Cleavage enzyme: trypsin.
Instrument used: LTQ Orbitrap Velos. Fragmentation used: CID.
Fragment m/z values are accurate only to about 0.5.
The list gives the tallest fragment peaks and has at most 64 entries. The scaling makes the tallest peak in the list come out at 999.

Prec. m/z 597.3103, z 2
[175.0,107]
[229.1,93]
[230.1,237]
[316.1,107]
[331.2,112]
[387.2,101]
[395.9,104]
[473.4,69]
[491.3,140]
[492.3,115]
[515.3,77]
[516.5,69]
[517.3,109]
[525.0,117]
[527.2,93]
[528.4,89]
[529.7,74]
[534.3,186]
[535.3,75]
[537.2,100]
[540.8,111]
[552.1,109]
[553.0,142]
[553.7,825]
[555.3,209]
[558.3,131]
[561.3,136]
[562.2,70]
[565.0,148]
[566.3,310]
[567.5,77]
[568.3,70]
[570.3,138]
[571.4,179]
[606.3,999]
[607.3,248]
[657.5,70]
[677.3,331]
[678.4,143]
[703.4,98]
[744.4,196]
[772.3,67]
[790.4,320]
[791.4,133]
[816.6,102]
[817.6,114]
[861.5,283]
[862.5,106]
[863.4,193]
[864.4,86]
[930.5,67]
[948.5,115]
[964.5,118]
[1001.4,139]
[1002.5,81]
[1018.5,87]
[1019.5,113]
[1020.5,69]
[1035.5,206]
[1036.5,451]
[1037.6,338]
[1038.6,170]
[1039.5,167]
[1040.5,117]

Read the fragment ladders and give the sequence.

The neutral mass is 1192.606 Da for the 2+ precursor at m/z 597.3103.

From the C-terminus, the y series, with water plus one proton (19.018) as its origin:
y1 175.0: +156.0 = R
y? 517.3: +342.3 = possibly R + W (order not shown)
y? 703.4: +186.1 = possibly W, or A + D, or E + G, or S + V (order not shown)
y? 863.4: +160.0 = C(+57.02)
MH+ - last y ion: 330.2 = T with the terminal +229.16

b ions, from the N-terminus, starting at a proton (1.007):
b1 331.2: +330.2 = T with the terminal +229.16
b2 491.3: +160.1 = C(+57.02)
b3 606.3: +115.0 = D
b4 677.3: +71.0 = A
b5 790.4: +113.1 = L/I
b6 861.5: +71.1 = A
b7 948.5: +87.0 = S
b8 1019.5: +71.0 = A
Final b -> MH+ less water: 156.1 = R

The matching sequence is [+229.1629]-TC[+57.0215]DALASAR, which has a calculated mass of 1192.607 Da. The mass differences alone cannot distinguish L from I.

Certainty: almost certain, 99%
Ions assigned: y1 (175.0), b1 (331.2), y4-NH3 (387.2), b2-H2O (473.4), b2 (491.3), y5 (517.3), y6-NH3 (571.4), b3 (606.3), b3 isotope (607.3), b4 (677.3), b4 isotope (678.4), y7 (703.4), b5-H2O (772.3), b5 (790.4), b5 isotope (791.4), b6 (861.5), b6 isotope (862.5), y8 (863.4), y8 isotope (864.4), b7-H2O (930.5), b7 (948.5), b8-H2O (1001.4), b8-H2O isotope (1002.5), b8 (1019.5), b8 isotope (1020.5)